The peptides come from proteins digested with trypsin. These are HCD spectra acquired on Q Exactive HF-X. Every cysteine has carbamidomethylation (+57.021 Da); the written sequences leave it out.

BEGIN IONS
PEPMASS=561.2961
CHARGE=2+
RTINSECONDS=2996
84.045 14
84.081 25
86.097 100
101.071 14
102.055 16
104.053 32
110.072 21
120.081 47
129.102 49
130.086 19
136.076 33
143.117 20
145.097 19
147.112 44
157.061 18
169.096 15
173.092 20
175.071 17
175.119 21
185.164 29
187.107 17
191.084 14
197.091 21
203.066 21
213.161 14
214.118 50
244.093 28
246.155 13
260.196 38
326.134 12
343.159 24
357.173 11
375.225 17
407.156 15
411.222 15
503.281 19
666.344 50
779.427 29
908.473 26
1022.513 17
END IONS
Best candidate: VNELYQDLK
Confidence in the match: very strong
Mods: none; Molecular formula: C50H80N12O17; Monoisotopic mass: 1120.5764 Da; Precursor error: +1.1 ppm; Explained intensity: 64%; Order not shown by the fragments: none
Identified fragments: 84.045 -> immonium E-H2O, 84.081 -> immonium K-NH3, 86.097 -> immonium L/I, 101.071 -> immonium Q, 102.055 -> immonium E, 129.102 -> y1-H2O, 130.086 -> y1-NH3, 136.076 -> immonium Y, 147.112 -> y1, 197.091 -> b2-NH3, 214.118 -> b2, 244.093 -> internal NE, 260.196 -> y2, 326.134 -> b3-NH3, 343.159 -> b3, 375.225 -> y3, 407.156 -> internal YQD, 503.281 -> y4, 666.344 -> y5, 779.427 -> y6, 908.473 -> y7, 1022.513 -> y8